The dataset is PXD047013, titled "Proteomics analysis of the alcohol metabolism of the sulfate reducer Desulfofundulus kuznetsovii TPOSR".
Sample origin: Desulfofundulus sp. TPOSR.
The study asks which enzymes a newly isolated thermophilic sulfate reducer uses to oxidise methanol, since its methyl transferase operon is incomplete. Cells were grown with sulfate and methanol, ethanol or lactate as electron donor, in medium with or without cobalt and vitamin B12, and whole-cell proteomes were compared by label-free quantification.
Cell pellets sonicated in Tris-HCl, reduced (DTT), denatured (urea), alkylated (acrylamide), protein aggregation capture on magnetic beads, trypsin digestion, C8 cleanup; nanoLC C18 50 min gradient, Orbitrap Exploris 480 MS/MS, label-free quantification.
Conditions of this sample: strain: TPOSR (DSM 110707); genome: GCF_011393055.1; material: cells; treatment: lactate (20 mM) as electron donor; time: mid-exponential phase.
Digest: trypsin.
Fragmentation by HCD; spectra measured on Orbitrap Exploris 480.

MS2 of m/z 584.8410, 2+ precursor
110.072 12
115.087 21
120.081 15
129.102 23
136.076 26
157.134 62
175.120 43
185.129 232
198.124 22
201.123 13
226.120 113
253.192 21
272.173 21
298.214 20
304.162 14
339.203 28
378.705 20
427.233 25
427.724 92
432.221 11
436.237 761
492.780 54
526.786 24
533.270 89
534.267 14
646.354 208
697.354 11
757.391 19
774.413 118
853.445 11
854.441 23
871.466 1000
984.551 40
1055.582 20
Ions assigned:
m/z 175.12: y1
m/z 304.16: y2
m/z 432.22: y3
m/z 533.27: y4
m/z 646.35: y5
m/z 774.41: y6
m/z 871.47: y7
m/z 436.24: y7 2+
m/z 984.55: y8
m/z 492.78: y8 2+
m/z 1055.58: y9
m/z 185.13: b2
m/z 298.21: b3
m/z 757.39: y6-NH3
m/z 378.71: y6-H2O 2+
m/z 854.44: y7-NH3
m/z 427.23: y7-H2O 2+
m/z 427.72: y7-NH3 2+
m/z 157.13: a2
m/z 198.12: internal PQ-CO
m/z 226.12: internal PQ
m/z 339.20: internal IPQ
m/z 697.35: internal PQLTQE
Top hit: LAIPQLTQER
Probability correct: 0.99
Chemical formula: C51H89N15O16; Theoretical neutral mass: 1167.6612 Da; Backbone bonds with an ion: 9 of 9; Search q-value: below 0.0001; Neutral mass: 1167.667 Da; Order taken from the database: none